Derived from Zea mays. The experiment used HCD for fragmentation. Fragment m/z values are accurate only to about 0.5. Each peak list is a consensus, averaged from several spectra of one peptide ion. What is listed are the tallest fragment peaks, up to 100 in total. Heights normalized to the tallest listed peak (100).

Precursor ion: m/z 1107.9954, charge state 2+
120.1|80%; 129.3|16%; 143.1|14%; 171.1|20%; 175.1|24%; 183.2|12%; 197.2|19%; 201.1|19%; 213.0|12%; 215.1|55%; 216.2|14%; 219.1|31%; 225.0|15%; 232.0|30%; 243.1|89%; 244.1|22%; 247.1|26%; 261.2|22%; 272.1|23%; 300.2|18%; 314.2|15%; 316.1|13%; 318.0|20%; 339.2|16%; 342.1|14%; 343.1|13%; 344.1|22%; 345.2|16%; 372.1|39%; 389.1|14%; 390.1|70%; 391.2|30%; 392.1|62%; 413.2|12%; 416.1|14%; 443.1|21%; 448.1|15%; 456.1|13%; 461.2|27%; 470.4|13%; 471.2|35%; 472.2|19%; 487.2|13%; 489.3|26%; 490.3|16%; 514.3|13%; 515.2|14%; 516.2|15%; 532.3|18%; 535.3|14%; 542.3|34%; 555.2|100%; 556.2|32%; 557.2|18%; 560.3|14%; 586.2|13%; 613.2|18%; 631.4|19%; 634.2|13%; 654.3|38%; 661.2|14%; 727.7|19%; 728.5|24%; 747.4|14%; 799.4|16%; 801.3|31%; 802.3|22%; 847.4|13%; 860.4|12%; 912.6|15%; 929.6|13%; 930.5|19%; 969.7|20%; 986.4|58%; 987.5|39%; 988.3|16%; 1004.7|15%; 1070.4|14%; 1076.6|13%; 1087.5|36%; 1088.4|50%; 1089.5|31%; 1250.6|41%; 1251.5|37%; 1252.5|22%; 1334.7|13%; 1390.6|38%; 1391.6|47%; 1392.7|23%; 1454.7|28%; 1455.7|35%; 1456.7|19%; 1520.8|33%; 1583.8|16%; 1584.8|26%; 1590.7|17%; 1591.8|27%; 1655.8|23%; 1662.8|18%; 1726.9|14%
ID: ELFVAAEGM[+15.9949]YTGQ[+0.9840]FVYC[+57.0215]GR, probability 0.99
Mods: oxidation on M9, deamidation on Q13 and carbamidomethylation on C17
Formula: C99H143N23O31S2
Calculated monoisotopic mass: 2213.9762 Da
Explained intensity: 45%
Backbone bonds with an ion: 15 of 18
Order not shown by the fragments: E1-L2, G8-M9, T11-G12
Peak assignments:
m/z 555.2: y4
m/z 243.1: b2
m/z 120.1: F immonium
m/z 390.1: b3
m/z 392.1: y3
m/z 215.1: a2
m/z 1088.4: y9
m/z 372.1: b3-H2O
m/z 654.3: y5
m/z 1251.5: y10
m/z 1455.7: y12
m/z 471.2: b4-H2O
m/z 542.3: b5-H2O
m/z 556.2: y4 isotope
m/z 801.3: y6
m/z 1089.5: y9 isotope
m/z 232.0: y2
m/z 461.2: a4
m/z 489.3: b4
m/z 728.5: y12^2
m/z 175.1: y1
m/z 1252.5: y10 isotope
m/z 631.4: b6
m/z 1456.7: y12 isotope
m/z 930.5: y7
m/z 532.3: a5
m/z 613.2: b6-H2O
m/z 799.4: b8-H2O
m/z 225.0: b2-H2O
m/z 1070.4: y9-H2O
m/z 560.3: b5